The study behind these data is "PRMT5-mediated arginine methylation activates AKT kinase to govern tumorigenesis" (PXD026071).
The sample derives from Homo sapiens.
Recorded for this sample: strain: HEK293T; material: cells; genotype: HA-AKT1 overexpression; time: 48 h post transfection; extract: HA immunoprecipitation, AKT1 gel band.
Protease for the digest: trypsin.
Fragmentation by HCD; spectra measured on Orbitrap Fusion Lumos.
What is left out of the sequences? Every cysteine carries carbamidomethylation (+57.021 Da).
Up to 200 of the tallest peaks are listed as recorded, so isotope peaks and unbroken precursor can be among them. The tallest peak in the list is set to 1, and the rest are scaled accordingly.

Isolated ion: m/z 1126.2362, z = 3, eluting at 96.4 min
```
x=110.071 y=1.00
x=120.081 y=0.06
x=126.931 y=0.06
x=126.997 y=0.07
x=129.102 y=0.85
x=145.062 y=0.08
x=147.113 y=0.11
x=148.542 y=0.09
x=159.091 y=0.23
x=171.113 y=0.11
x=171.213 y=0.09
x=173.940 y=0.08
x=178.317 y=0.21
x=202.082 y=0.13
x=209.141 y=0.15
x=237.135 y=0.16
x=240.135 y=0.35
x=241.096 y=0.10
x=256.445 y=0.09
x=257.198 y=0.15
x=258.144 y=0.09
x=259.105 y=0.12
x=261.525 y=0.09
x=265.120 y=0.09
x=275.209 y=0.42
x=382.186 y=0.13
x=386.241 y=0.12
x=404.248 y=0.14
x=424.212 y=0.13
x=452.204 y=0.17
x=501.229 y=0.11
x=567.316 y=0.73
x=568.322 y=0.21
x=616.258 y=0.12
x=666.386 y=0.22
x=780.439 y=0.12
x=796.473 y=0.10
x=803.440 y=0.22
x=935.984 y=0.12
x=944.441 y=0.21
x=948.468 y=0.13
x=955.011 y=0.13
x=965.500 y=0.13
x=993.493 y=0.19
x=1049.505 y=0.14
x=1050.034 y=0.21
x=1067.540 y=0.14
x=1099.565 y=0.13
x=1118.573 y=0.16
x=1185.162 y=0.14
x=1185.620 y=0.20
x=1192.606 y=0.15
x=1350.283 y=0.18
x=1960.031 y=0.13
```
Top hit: LGGGSEDAKEIM(ox)QHRFFAGIVWQHVYEKK [fairly confident, 90%]
PTMs: oxidation on M12
Formula: C153H230N42O43S
Calculated monoisotopic mass: 3375.6823 Da
Mass error: +1.3 ppm
Share of listed intensity explained: 64%
Protein's organism: Homo sapiens
Observed mass: 3375.687 Da
Order not shown by the fragments: L1-G2, G3-E6, A8-E10, I11-Q23
Explained peaks: imm H = 110.071 | imm F = 120.081 | y1-H2O = 129.102 | int. GS = 145.062 | y1 = 147.113 | imm W = 159.091 | b2 = 171.113 | int. GGS = 202.082 | int. HV-CO = 209.141 | int. HV = 237.135 | int. KE-H2O = 240.135 | y2-H2O = 257.198 | int. KE = 258.144 | int. GGGS = 259.105 | y2 = 275.209 | y3-H2O = 386.241 | y3 = 404.248 | int. WQH = 452.204 | b6 = 501.229 | y4 = 567.316 | y4 iso1 = 568.322 | b7 = 616.258 | y5 = 666.386 | y6 = 803.440 | b10 = 944.441 | y8-H2O = 1099.565